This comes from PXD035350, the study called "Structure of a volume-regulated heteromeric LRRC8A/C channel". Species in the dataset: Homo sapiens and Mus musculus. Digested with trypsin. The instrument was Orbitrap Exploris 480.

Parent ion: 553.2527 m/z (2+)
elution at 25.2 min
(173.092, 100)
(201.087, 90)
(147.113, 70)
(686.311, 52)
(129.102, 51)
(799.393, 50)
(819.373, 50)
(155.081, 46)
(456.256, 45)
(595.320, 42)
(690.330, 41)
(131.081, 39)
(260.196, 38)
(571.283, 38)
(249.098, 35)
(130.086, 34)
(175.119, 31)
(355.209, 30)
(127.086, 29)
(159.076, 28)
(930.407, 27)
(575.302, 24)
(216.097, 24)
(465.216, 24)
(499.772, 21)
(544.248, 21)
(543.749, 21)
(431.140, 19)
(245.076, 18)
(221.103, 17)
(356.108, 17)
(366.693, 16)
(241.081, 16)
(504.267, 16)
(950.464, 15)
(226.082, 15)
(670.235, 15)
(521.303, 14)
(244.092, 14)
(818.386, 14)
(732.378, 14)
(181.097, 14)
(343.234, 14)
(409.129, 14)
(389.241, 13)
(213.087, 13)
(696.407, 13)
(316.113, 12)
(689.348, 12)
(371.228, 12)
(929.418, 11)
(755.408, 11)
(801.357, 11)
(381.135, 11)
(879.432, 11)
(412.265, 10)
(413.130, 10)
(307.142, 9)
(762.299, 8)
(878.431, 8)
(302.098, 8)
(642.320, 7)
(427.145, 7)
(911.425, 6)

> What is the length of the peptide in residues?
It has 10 residues.

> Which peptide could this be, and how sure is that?
ASQEDAN[Deamidated]EIK
Chance of being right: 0.99

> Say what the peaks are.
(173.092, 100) unassigned
(201.087, 90) unassigned
(147.113, 70) y1
(686.311, 52) unassigned
(129.102, 51) y1-H2O
(799.393, 50) unassigned
(819.373, 50) y7
(155.081, 46) unassigned
(456.256, 45) unassigned
(595.320, 42) unassigned
(690.330, 41) y6
(131.081, 39) a2
(260.196, 38) y2
(571.283, 38) unassigned
(249.098, 35) unassigned
(130.086, 34) y1-NH3
(175.119, 31) unassigned
(355.209, 30) unassigned
(127.086, 29) unassigned
(159.076, 28) b2
(930.407, 27) y8-NH3
(575.302, 24) y5
(216.097, 24) unassigned
(465.216, 24) y8-H2O 2+
(499.772, 21) unassigned
(544.248, 21) precursor-H2O 2+
(543.749, 21) unassigned
(431.140, 19) int(EDAN[Deamidated])
(245.076, 18) unassigned
(221.103, 17) unassigned
(356.108, 17) unassigned
(366.693, 16) unassigned
(241.081, 16) unassigned
(504.267, 16) y4
(950.464, 15) unassigned
(226.082, 15) unassigned
(670.235, 15) unassigned
(521.303, 14) unassigned
(244.092, 14) unassigned
(818.386, 14) unassigned
(732.378, 14) unassigned
(181.097, 14) unassigned
(343.234, 14) unassigned
(409.129, 14) unassigned
(389.241, 13) y3
(213.087, 13) unassigned
(696.407, 13) unassigned
(316.113, 12) int(EDA)
(689.348, 12) unassigned
(371.228, 12) y3-H2O
(929.418, 11) y8-H2O
(755.408, 11) unassigned
(801.357, 11) y7-H2O
(381.135, 11) unassigned
(879.432, 11) unassigned
(412.265, 10) unassigned
(413.130, 10) unassigned
(307.142, 9) unassigned
(762.299, 8) unassigned
(878.431, 8) unassigned
(302.098, 8) int(DAN[Deamidated])
(642.320, 7) unassigned
(427.145, 7) unassigned
(911.425, 6) unassigned